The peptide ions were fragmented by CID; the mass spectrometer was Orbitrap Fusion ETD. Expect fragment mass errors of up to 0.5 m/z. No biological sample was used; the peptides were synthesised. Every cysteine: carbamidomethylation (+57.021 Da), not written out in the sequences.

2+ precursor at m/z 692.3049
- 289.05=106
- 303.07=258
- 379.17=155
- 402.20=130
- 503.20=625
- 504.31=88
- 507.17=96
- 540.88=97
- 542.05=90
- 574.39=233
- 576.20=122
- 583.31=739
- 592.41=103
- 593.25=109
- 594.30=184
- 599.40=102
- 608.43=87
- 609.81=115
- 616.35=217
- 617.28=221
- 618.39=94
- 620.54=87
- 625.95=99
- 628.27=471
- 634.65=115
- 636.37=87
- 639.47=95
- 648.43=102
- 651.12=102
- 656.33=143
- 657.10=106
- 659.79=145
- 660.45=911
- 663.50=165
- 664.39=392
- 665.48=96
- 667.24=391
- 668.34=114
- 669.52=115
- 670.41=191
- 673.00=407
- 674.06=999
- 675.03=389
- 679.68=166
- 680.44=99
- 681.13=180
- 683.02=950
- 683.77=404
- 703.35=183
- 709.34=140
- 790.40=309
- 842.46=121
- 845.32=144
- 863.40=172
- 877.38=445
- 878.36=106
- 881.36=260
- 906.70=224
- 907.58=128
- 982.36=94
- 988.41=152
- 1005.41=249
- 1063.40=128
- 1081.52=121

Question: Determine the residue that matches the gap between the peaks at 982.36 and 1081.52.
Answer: The residue matching the gap of 99.16 is valine (V), residue mass 99.07.

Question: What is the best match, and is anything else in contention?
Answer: AFCQSSSLTVHM(+15.99)
Conf.: very strong

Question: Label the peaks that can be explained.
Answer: y2 = 303.07; b3 = 379.17; y3 = 402.20; y4 = 503.20; y4+i = 504.31; b4 = 507.17; b5-H2O = 576.20; y10(2+) = 583.31; b5 = 594.30; y5 = 616.35; precursor-H2O(2+) = 683.02; y6 = 703.35; y7 = 790.40; b8-H2O = 863.40; y8 = 877.38; y8+i = 878.36; b8 = 881.36; b9 = 982.36; y9-NH3 = 988.41; y9 = 1005.41; b10-H2O = 1063.40; b10 = 1081.52

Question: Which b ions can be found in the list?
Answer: b3, b4, b5, b8, b9 and b10.

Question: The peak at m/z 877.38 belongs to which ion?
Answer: The ion y8 gives the peak at m/z 877.38; it corresponds to the last 8 residues (SSSLTVHM), charge 1+.

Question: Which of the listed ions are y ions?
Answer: y2, y3, y4, y5, y6, y7, y8, y9 and y10.